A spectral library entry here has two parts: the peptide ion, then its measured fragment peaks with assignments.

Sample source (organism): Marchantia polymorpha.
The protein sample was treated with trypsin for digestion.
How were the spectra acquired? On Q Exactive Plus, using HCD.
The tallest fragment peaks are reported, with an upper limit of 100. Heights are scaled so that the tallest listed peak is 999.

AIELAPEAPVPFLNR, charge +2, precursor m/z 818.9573
```
    [126.62,13]
    [126.63,52]
    [126.74,12]
    [157.13,119] <a2>
    [161.09,11]
    [175.12,18] <y1>
    [185.13,181] <b2>
    [199.11,15] <int. PE-CO>
    [211.14,10]
    [215.14,22] <int. IE-CO>
    [227.10,50] <int. PE>
    [243.13,63] <int. IE>
    [256.17,52]
    [268.17,14] <int. APV>
    [289.16,12] <y2>
    [296.16,35] <b3-H2O>
    [298.14,78] <int. APE>
    [314.17,324] <b3>
    [339.20,20]
    [340.19,38]
    [341.26,11]
    [356.22,23] <int. IEL>
    [357.21,20]
    [367.20,37]
    [369.18,17] <int. APEA>
    [369.25,15]
    [382.24,15]
    [384.21,11]
    [385.21,198]
    [399.26,31] <a4>
    [427.26,150] <b4>
    [453.27,42]
    [455.25,28]
    [470.30,61] <a5>
    [494.26,20] <int. PEAPV>
    [498.29,65] <b5>
    [570.31,92] <y10++>
    [605.84,20] <y11++>
    [629.34,17] <y5-NH3>
    [646.37,107] <y5>
    [745.44,10] <y6>
    [842.49,215] <y7>
    [913.52,123] <y8>
    [1042.57,29] <y9>
    [1122.59,17] <y10-NH3>
    [1139.62,999] <y10>
    [1210.66,131] <y11>
    [1323.74,30] <y12>
    [1452.76,11]
```
ID confidence: confident

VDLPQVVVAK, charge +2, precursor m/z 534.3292
```
    [101.07,54] <imm Q>
    [101.11,38] <imm K>
    [102.06,110]
    [103.04,939]
    [104.05,104]
    [115.09,46]
    [120.08,451]
    [129.10,423] <y1-H2O>
    [130.09,184] <y1-NH3>
    [131.07,109]
    [133.09,847]
    [136.08,109]
    [141.07,36]
    [143.12,45]
    [147.06,207]
    [147.11,373] <y1>
    [159.08,40]
    [163.10,51]
    [167.06,49]
    [169.10,86]
    [171.11,49]
    [175.10,81]
    [175.12,65]
    [177.11,335]
    [183.11,72]
    [183.15,50]
    [185.16,38]
    [187.11,197] <a2>
    [191.09,142]
    [198.12,45]
    [199.18,123]
    [200.14,74] <y2-H2O>
    [201.12,97] <y2-NH3>
    [207.12,90]
    [211.14,59]
    [213.09,69]
    [215.10,541] <b2>
    [215.14,43]
    [218.15,108] <y2>
    [221.14,97]
    [225.04,48]
    [226.12,243]
    [227.17,104]
    [228.13,63]
    [231.10,138]
    [234.14,60]
    [235.12,122]
    [239.09,125]
    [241.08,77]
    [259.09,116]
    [267.15,62]
    [282.18,68]
    [284.17,38]
    [294.18,135]
    [298.21,39] <int. VVV>
    [308.16,43]
    [317.22,79] <y3>
    [325.19,277] <int. PQV>
    [328.19,76] <b3>
    [354.17,95]
    [362.22,66] <y7-NH3++>
    [370.74,959] <y7++>
    [381.21,82]
    [383.22,43]
    [386.20,37]
    [386.70,67]
    [396.26,56]
    [416.29,124] <y4>
    [417.24,47]
    [424.25,278] <int. PQVV>
    [427.28,112] <y8++>
    [482.26,161]
    [495.29,62]
    [515.35,169] <y5>
    [517.28,217]
    [517.73,38]
    [523.32,151] <int. PQVVV>
    [530.32,37]
    [539.21,73]
    [553.29,38] <b5>
    [581.33,219]
    [582.33,285]
    [594.36,103] <int. PQVVVA>
    [626.38,60] <y6-NH3>
    [639.38,77]
    [643.42,125] <y6>
    [683.78,52]
    [694.41,44]
    [695.41,190]
    [734.83,39]
    [740.46,999] <y7>
    [771.38,38]
    [772.39,81]
    [802.35,40]
    [807.49,37]
    [808.49,101]
    [853.55,141] <y8>
    [903.41,46]
    [968.58,148] <y9>
    [969.56,40]
```
ID confidence: confident

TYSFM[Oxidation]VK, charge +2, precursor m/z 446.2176
```
    [101.07,59]
    [102.06,31]
    [107.05,12]
    [112.09,10]
    [115.05,13]
    [115.09,11]
    [120.05,15]
    [120.08,126] <imm F>
    [129.07,22]
    [129.10,105] <y1-H2O>
    [130.09,41] <y1-NH3>
    [136.08,192] <imm Y>
    [141.07,29]
    [143.12,42]
    [147.11,80] <y1>
    [149.04,42]
    [150.05,15]
    [157.13,39]
    [158.09,10]
    [167.06,170]
    [168.06,71]
    [171.11,35]
    [173.13,26]
    [174.09,11]
    [175.09,11]
    [175.12,67]
    [185.13,18]
    [185.16,47]
    [192.10,37]
    [193.10,34]
    [199.18,11]
    [201.12,31]
    [207.11,16]
    [213.16,13]
    [215.14,11]
    [219.11,15]
    [223.06,27]
    [223.11,11]
    [224.06,17]
    [225.04,30]
    [226.04,24]
    [231.11,15]
    [235.11,25]
    [237.12,706] <a2>
    [243.11,10]
    [246.18,35] <y2>
    [247.11,35] <b2-H2O>
    [249.16,17]
    [251.15,10]
    [254.15,11]
    [258.14,12]
    [262.15,25]
    [265.12,65] <b2>
    [270.16,22]
    [272.17,18]
    [288.13,14]
    [317.22,10]
    [318.14,32]
    [325.99,15]
    [327.20,10]
    [329.22,25] <y3-CH4SO>
    [338.18,21]
    [341.02,22]
    [342.02,60]
    [344.00,36]
    [354.64,13]
    [359.03,353]
    [360.03,999]
    [361.03,88]
    [382.14,49] <int. SFM[Oxidation]>
    [393.22,35] <y3>
    [417.21,11]
    [430.09,97]
    [437.21,14] <precursor-H2O++>
    [448.22,11]
    [451.27,20]
    [472.29,14]
    [476.28,20] <y4-CH4SO>
    [481.21,10] <int. SFM[Oxidation]V>
    [498.23,12]
    [501.30,76]
    [540.28,36] <y4>
    [563.32,201] <y5-CH4SO>
    [609.30,14] <y5-H2O>
    [627.32,285] <y5>
    [629.30,11]
    [637.30,12]
    [648.37,13]
    [679.28,51]
    [705.39,42]
    [726.38,24] <y6-CH4SO>
    [734.39,11]
    [790.38,25] <y6>
```
ID confidence: confident

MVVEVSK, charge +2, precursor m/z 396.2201
```
    [102.06,16] <imm E>
    [104.05,442] <imm M>
    [104.96,12]
    [118.51,13]
    [129.10,122] <y1-H2O>
    [130.09,30] <y1-NH3>
    [136.08,43]
    [141.24,19]
    [147.11,95] <y1>
    [158.10,371]
    [171.15,33] <int. VV-CO>
    [187.11,17] <int. VS>
    [199.14,46] <int. VV>
    [201.12,43] <int. VE-CO>
    [203.11,17]
    [203.12,999] <a2>
    [216.13,60] <y2-H2O>
    [229.12,170] <int. VE>
    [231.12,225] <b2>
    [234.14,319] <y2>
    [298.14,22] <int. EVS-H2O>
    [315.20,18] <y3-H2O>
    [316.15,21] <int. EVS>
    [323.51,16]
    [328.19,135] <int. VVE>
    [330.70,18] <y6++>
    [332.51,13]
    [333.21,234] <y3>
    [372.22,41]
    [415.22,37] <int. VEVS>
    [436.74,14]
    [444.24,45] <y4-H2O>
    [462.25,177] <y4>
    [516.33,14]
    [543.31,22] <y5-H2O>
    [561.32,682] <y5>
    [650.07,14]
    [660.39,306] <y6>
    [670.38,20]
    [680.32,18]
```
ID confidence: confident